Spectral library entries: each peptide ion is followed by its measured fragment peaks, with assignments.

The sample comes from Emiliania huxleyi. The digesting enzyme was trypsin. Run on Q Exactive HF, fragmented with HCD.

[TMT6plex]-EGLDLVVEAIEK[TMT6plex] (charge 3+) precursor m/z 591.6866
102.0555=76 = E immonium,
120.0812=125,
155.0818=60,
157.1338=141 = AI-CO internal,
171.1495=63,
173.0923=53 = EA-CO internal,
173.1499=43,
185.1287=43 = AI internal,
200.0920=53,
201.0874=51 = EA internal,
201.1237=187 = LD-CO internal,
215.1393=52 = IE-CO internal,
229.1187=380 = LD internal,
229.1550=101,
230.1705=604 = whole tag,
243.1344=43 = IE internal,
248.1811=134,
271.1292=57,
300.1558=57 = VEA internal,
343.2544=41,
359.2132=46 = b1,
375.2723=37,
376.2762=946 = y1,
379.2188=63,
416.2347=55 = b2,
428.7531=129,
447.3131=46,
487.3085=168 = y2-H2O,
504.3156=52,
505.3189=861 = y2,
529.3193=61 = b3,
618.4030=289 = y3,
643.3424=48,
644.3459=1000 = b4,
689.4402=130 = y4,
757.4300=699 = b5,
818.4832=42 = y5,
828.5038=49 = a6,
856.4988=537 = b6,
955.5670=58 = b7
Estimated probability: 0.99